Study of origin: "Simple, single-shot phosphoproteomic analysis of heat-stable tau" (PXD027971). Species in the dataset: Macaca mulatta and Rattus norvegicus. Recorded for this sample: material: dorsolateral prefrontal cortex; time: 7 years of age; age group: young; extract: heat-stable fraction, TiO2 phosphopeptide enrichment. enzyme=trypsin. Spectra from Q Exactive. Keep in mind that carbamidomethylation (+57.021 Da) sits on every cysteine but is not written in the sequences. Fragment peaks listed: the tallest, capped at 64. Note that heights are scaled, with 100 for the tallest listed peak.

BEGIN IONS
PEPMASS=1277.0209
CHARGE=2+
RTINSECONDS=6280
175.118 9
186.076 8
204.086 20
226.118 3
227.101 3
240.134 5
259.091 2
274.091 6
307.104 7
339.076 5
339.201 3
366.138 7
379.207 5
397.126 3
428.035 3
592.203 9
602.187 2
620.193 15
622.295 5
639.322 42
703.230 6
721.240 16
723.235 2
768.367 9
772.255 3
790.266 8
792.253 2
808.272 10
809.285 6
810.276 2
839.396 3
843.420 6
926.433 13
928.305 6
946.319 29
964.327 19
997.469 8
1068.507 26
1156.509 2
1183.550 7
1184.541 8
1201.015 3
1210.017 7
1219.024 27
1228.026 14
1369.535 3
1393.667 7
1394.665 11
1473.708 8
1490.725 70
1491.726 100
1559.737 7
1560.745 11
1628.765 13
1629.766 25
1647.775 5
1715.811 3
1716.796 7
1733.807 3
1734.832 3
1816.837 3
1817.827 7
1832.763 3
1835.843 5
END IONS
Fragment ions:
m/z 175.118: y1 +R
m/z 379.207: y3 +GF
m/z 639.322: y5 +PY
m/z 768.367: y6 +E
m/z 839.396: y7 +A
m/z 926.433: y8 +S
m/z 997.469: y9 +A
m/z 1068.507: y10 +A
m/z 1393.667: y13 +PID
m/z 1490.725: y14 +P
m/z 622.295: y5-NH3
m/z 1473.708: y14-NH3
m/z 1559.737: y15-H3PO4
m/z 1733.807: y17-H3PO4
m/z 226.118: b3-H3PO4
m/z 620.193: b11-H2O++
m/z 1228.026: p-H3PO4++
m/z 1394.665: y13 isotope
m/z 1491.726: y14 isotope
m/z 1560.745: y15-H3PO4 isotope
Ranking:
1. T[Phospho]AACHTSSS[Phospho]PPIDAASAEPYGFR (prob. 0.70)
2. TAACHT[Phospho]SSS[Phospho]PPIDAASAEPYGFR (prob. 0.05)
Measured neutral mass: 2552.027 Da